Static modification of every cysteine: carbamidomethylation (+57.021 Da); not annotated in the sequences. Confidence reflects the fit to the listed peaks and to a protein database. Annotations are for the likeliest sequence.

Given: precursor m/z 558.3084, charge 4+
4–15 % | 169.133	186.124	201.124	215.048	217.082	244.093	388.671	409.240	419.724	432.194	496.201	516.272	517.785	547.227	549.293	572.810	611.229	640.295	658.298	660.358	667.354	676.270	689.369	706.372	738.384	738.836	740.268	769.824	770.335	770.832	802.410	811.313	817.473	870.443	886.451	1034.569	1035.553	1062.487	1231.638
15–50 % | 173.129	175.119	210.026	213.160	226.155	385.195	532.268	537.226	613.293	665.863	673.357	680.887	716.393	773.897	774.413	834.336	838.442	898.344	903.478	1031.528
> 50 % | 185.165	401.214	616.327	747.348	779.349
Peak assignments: 175.119 [y1]; 401.214 [y3]; 613.293 [y5]; 838.442 [y7]; 419.724 [y7++]; 1034.569 [y9]; 517.785 [y9++]; 680.887 [y12++]; 673.357 [y18+++]; 706.372 [y19+++]; 213.160 [b2]; 185.165 [a2]
Best hit: LVEDGKIDPTKPVPKPDPER - fairly confident
Mods: none; Molecular formula: C99H164N26O32; Error: +1.8 ppm; Matched intensity: 26%; Backbone bonds with an ion: 8 of 19; Protein match: Signal recognition particle subunit SRP72 (Esi_0130_0029, D7FJ93); Neutral mass: 2229.204 Da; Residues whose order the peaks leave open: E3-D8, P9-K11, P12-V13, P14-K15, P16-D17, P18-E19

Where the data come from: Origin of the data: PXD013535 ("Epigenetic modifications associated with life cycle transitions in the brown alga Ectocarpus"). Sample species: Ectocarpus siliculosus. Sample details: strain: Ec32; material: histones from isolated nuclei; extract: acid-extracted histones, SDS-PAGE gel band, protease digest. Digestion enzyme: trypsin. Spectra were acquired by HCD fragmentation; the instrument was Q Exactive HF-X.